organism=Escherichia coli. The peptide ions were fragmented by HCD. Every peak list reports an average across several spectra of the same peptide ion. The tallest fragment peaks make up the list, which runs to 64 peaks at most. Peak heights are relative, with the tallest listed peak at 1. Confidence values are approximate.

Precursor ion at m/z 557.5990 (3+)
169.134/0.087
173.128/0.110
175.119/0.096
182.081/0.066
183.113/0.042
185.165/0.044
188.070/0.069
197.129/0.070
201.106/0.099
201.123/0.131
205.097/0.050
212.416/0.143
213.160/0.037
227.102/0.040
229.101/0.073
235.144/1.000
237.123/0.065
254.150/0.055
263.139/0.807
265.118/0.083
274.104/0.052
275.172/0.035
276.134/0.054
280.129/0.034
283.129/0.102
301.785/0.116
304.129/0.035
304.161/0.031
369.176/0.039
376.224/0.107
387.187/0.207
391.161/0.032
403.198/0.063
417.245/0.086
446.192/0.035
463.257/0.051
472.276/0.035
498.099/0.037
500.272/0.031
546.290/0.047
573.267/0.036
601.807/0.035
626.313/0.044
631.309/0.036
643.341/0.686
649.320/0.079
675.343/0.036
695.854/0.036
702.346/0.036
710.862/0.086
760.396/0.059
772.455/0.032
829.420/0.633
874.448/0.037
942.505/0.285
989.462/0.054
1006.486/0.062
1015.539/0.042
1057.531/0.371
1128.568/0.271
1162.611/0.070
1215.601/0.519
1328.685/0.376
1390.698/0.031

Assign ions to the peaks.
175.12 is y1; 304.16 is y2; 417.25 is y3; 546.29 is y4; 643.34 is y5; 829.42 is y6; 942.51 is y7; 1057.53 is y8; 1128.57 is y9; 263.14 is b2; 376.22 is b3; 626.31 is y5-NH3; 631.31 is b6-H3PO4; 235.14 is a2; 185.17 is int. VL-CO; 213.16 is int. VL; 227.10 is int. PE

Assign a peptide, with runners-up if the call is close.
YVLS[+79.9663]ADIWPELER
Conf.: firm, 99%
Close rivals: none

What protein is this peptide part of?
UTP--glucose-1-phosphate uridylyltransferase (galF, P0AAB6), residues 215 to 227.

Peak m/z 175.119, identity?
The peak at m/z 175.119 comes from y1, that is, the last residue (R), charge 1+.

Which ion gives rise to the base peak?
The ion a2 accounts for m/z 235.144: the first 2 residues (YV), charge 1+, minus CO.